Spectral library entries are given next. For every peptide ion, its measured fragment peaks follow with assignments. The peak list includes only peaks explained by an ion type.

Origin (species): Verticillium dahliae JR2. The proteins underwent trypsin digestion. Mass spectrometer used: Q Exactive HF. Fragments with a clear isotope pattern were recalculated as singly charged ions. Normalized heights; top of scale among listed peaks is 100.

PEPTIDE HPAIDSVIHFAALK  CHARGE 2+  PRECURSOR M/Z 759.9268
ion at 110.072, 64 [imm H]
ion at 129.103, 31 [y1-H2O+]
ion at 141.103, 10 [int. PA-CO]
ion at 147.113, 16 [y1+]
ion at 169.097, 29 [int. PA]
ion at 235.119, 100 [b2+]
ion at 288.146, 31 [b3-H2O+]
ion at 290.147, 11 [int. FAA]
ion at 331.235, 13 [y3+]
ion at 402.271, 13 [y4+]
ion at 476.756, 12 [b9-H2O++]
ion at 549.342, 17 [y5+]
ion at 594.810, 10 [b11++]
ion at 630.329, 15 [b12++]
ion at 686.401, 18 [y6+]
ion at 691.388, 15 [y13++]
ion at 815.440, 15 [b8-H2O+]
ion at 833.449, 19 [b8+]
ion at 970.510, 10 [b9+]
ion at 985.581, 13 [y9+]
ion at 1100.607, 19 [y10+]
ion at 1170.604, 32 [b11-H2O+]
ion at 1213.685, 16 [y11+]
ion at 1241.648, 26 [b12-H2O+]
ion at 1284.726, 28 [y12+]
ion at 1381.784, 19 [y13+]
ID confidence: near certain

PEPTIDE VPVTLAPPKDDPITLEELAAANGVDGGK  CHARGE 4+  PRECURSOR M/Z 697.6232
ion at 197.129, 22 [b2+]
ion at 215.140, 22 [int. TL]
ion at 243.134, 17 [int. LE]
ion at 259.092, 18 [int. EE]
ion at 261.156, 40 [y3+]
ion at 280.165, 14 [int. PVT-H2O]
ion at 298.175, 17 [int. PVT]
ion at 372.176, 15 [int. LEE]
ion at 376.182, 36 [y4+]
ion at 411.260, 13 [int. PVTL]
ion at 482.295, 41 [int. PVTLA]
ion at 510.329, 24 [b5+]
ion at 532.273, 59 [y6+]
ion at 581.366, 100 [b6+]
ion at 646.318, 23 [y7+]
ion at 717.352, 36 [y8+]
ion at 770.430, 12 [b15-H2O++]
ion at 770.938, 14 [b15-NH3++]
ion at 788.388, 37 [y9+]
ion at 859.431, 34 [y10+]
ion at 908.483, 21 [b17++]
ion at 1343.739, 12 [b13+]
ion at 1426.787, 59 [b14-H2O+]
ion at 1444.797, 37 [b14+]
ion at 1686.924, 36 [b16+]
ID confidence: near certain

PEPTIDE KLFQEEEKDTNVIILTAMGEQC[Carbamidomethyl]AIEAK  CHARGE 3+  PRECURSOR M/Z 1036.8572
ion at 218.150, 7 [y2+]
ion at 227.176, 8 [int. II]
ion at 329.185, 12 [y3-H2O+]
ion at 347.193, 16 [y3+]
ion at 460.278, 10 [y4+]
ion at 531.316, 11 [y5+]
ion at 646.354, 9 [b5+]
ion at 691.347, 18 [y6+]
ion at 722.854, 11 [b12-NH3++]
ion at 775.402, 13 [b6+]
ion at 819.412, 12 [y7+]
ion at 835.942, 6 [b14-NH3++]
ion at 904.443, 14 [b7+]
ion at 948.449, 16 [y8+]
ion at 1005.467, 100 [y9+]
ion at 1136.507, 85 [y10+]
ion at 1147.562, 7 [b9+]
ion at 1207.539, 66 [y11+]
ion at 1308.592, 96 [y12+]
ion at 1421.680, 57 [y13+]
ion at 1433.729, 34 [a12+]
ion at 1461.723, 37 [b12+]
ion at 1534.766, 45 [y14+]
ion at 1546.817, 40 [a13+]
ion at 1556.792, 18 [b13-H2O+]
ion at 1574.814, 72 [b13+]
ion at 1687.884, 46 [b14+]
ion at 1884.009, 6 [b16-H2O+]
ID confidence: near certain